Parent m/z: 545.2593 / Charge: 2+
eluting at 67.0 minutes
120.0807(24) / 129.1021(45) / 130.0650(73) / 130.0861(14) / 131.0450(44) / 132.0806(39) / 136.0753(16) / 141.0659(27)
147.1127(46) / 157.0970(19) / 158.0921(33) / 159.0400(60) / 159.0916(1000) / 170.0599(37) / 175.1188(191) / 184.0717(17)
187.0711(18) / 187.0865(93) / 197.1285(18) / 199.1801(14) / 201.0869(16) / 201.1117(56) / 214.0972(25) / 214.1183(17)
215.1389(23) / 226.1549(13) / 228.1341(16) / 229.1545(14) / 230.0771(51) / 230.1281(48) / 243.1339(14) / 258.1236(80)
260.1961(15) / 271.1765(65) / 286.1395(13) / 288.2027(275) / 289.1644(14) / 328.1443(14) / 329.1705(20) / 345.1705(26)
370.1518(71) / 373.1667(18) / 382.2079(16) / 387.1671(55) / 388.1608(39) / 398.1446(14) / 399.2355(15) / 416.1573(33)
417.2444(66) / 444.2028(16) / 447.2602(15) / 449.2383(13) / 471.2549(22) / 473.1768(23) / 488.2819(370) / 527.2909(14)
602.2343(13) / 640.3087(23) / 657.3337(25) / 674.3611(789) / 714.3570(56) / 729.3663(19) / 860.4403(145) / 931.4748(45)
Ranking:
1. (+43.01)-DAWWAEIR [secure]
PTMs: carbamylation on the N-terminus
Formula: C50H68N14O14
Theoretical neutral mass: 1088.5039 Da
Intensity explained: 79%
Backbone bonds with an ion: 7 of 7
Marked peaks:
ion	m/z
a1	131.0450
y1-NH3	158.0921
b1	159.0400
immonium W	159.0916
y1	175.1188
internal AE	201.0869
internal EI-CO	215.1389
b2	230.0771
internal AW-CO	230.1281
internal EI	243.1339
internal AW	258.1236
y2-NH3	271.1765
y2	288.2027
y5-NH3^2	329.1705
internal WW-CO	345.1705
internal WW	373.1667
internal WAE	387.1671
a3	388.1608
b3-H2O	398.1446
y3-H2O	399.2355
b3	416.1573
y3	417.2444
internal AWW	444.2028
y4-NH3	471.2549
y4	488.2819
b4	602.2343
y5-NH3	657.3337
y5	674.3611
y6	860.4403
y7	931.4748

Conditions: Material from Homo sapiens was analysed. The sample: clinical group: histologically normal; time: adult; material: monocytes; extract: basic reversed-phase peptide fractionation; method: basic reversed-phase fractionation, LTQ Orbitrap Elite; fraction: 10. The peptides result from digestion with trypsin. The fragments were produced by HCD.